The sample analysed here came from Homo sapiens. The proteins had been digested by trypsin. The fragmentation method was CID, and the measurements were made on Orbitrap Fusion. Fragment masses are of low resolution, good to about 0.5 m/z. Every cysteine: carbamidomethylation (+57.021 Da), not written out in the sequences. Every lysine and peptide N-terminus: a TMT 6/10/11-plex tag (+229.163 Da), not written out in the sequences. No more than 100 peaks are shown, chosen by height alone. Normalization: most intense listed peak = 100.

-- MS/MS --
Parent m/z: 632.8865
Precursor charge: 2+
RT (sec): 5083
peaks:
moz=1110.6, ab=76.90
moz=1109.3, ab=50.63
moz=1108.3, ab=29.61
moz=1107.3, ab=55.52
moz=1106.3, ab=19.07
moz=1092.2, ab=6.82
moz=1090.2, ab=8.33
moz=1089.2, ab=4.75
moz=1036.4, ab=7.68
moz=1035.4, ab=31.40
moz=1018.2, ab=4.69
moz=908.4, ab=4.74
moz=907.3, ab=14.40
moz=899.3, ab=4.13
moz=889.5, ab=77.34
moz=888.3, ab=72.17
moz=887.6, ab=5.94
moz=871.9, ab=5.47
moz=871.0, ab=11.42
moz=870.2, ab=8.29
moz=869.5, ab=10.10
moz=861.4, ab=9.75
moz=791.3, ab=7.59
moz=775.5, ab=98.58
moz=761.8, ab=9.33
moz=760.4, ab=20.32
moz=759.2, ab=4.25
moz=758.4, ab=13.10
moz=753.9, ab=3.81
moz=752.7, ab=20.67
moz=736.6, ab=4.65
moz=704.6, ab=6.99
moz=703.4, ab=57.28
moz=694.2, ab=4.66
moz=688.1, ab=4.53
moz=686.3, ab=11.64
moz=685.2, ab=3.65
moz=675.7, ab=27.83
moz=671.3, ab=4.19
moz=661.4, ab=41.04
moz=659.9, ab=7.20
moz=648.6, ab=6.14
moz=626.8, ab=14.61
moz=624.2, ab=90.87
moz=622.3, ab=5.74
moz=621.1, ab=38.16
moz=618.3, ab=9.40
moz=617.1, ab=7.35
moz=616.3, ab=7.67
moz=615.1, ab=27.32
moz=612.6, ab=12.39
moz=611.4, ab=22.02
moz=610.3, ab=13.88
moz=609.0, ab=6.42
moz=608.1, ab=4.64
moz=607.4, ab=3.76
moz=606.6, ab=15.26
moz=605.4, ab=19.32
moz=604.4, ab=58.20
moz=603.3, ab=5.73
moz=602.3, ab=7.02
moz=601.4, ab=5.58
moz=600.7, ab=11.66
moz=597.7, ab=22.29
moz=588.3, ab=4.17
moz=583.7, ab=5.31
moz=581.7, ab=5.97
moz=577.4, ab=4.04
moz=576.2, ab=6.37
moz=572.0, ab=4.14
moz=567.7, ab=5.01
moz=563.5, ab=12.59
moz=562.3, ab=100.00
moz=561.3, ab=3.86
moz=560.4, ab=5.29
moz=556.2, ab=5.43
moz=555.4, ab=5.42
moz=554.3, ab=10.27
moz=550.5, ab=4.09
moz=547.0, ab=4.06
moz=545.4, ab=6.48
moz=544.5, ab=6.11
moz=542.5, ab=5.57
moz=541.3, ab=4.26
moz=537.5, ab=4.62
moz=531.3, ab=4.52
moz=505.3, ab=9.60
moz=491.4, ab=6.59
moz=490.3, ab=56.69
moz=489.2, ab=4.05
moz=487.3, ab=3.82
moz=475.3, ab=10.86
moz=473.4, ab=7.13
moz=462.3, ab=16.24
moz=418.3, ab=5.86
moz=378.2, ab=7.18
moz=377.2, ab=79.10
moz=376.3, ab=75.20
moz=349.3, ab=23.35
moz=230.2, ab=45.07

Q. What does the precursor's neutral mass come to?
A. First m/z − 1.00728, then × 2: 1263.758 Da.

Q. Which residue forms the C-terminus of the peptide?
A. That is lysine (K).

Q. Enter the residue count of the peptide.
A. 7 residues long.

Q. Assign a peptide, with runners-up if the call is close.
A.
* FINVGEK [high]

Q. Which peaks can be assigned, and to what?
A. 349.3 (a1); 376.3 (y1); 377.2 (b1); 378.2 (b1 13C); 462.3 (a2); 487.3 (y2-H2O); 490.3 (b2); 491.4 (b2 13C); 505.3 (y2); 562.3 (y3); 563.5 (y3 13C); 604.4 (b3); 605.4 (b3 13C); 624.2 (parent-H2O²⁺); 661.4 (y4); 686.3 (b4-NH3); 703.4 (b4); 704.6 (b4 13C); 760.4 (b5); 775.5 (y5); 888.3 (y6); 889.5 (b6)

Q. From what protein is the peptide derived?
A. Inward rectifier potassium channel 2 (KCNJ2, P63252), residues 58 to 64 (not unique: other genes encoding it, 1).